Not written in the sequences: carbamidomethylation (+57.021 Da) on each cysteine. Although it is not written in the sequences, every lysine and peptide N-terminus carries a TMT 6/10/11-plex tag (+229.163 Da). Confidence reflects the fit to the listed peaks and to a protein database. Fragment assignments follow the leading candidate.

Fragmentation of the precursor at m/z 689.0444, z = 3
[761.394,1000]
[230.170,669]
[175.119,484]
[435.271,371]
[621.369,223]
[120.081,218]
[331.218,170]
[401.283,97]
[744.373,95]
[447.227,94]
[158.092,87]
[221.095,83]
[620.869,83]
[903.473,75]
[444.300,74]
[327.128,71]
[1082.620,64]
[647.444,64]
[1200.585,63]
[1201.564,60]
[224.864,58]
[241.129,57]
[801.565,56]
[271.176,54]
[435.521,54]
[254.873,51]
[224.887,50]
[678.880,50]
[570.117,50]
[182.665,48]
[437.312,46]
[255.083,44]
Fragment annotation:
ion	m/z
y1+	175.119
y3+	435.271
y6+	761.394
b1+	331.218
b2+	444.300
b3+	801.565
b3++	401.283
y1-NH3+	158.092
y2-NH3+	271.176
y6-NH3+	744.373
DPN internal	327.128
F immonium	120.081
whole tag	230.170
Proposed sequence: TLKPGSM[Oxidation]DPNDFLR 90%
Molecular formula: C85[13C]8H151N21[15N]2O27S | Theoretical neutral mass: 2064.1080 Da | Mass error: +1.7 ppm | Intensity explained: 72% | Protein: Tyrosine-protein kinase FRK (FRK, P42685) | Protein's organism: Homo sapiens | Measured neutral mass: 2064.111 Da | Stretches of unproven order: P4-D8, P9-D11, F12-L13

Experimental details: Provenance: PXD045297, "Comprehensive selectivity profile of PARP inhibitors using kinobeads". The sample material stems from Homo sapiens. Sample details: material: lysate mix of HEK293, K-562, HepG2 cells and placenta; method: kinobeads pull-down, TMT labelled. Digested with trypsin.